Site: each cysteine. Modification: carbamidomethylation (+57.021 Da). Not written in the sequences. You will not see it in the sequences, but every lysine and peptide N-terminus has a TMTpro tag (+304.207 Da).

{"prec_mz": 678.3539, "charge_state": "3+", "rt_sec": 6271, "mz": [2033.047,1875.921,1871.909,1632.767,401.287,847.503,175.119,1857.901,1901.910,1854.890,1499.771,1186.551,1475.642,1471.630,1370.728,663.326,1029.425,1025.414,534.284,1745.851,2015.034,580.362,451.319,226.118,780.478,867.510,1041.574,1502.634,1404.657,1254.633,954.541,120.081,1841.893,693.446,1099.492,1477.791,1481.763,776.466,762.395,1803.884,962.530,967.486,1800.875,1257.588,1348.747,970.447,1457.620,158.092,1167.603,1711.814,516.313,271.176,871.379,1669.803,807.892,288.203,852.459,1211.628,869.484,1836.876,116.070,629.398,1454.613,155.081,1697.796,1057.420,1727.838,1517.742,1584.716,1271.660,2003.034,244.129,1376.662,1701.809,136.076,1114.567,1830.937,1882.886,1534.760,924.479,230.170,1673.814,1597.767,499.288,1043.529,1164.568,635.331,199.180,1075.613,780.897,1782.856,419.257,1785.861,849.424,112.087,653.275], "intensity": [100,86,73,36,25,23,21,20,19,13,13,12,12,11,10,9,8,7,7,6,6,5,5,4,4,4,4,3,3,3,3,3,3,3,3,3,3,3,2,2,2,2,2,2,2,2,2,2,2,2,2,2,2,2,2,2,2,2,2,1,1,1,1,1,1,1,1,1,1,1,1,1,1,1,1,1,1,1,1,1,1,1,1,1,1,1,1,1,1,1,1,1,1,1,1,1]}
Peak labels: no ion series assigned
Candidate peptides: unknown
Precursor neutral mass: 2032.040 Da

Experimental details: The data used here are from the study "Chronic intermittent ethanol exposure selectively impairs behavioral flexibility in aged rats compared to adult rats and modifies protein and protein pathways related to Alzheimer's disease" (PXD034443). Species of origin: Rattus norvegicus. The sample: material: hippocampus; time: aged (70 weeks old at start); tmt mix: ethanol gavage and water gavage rats; fraction: 2. Enzymatic digestion was performed using trypsin. Instrument of acquisition: Q Exactive HF.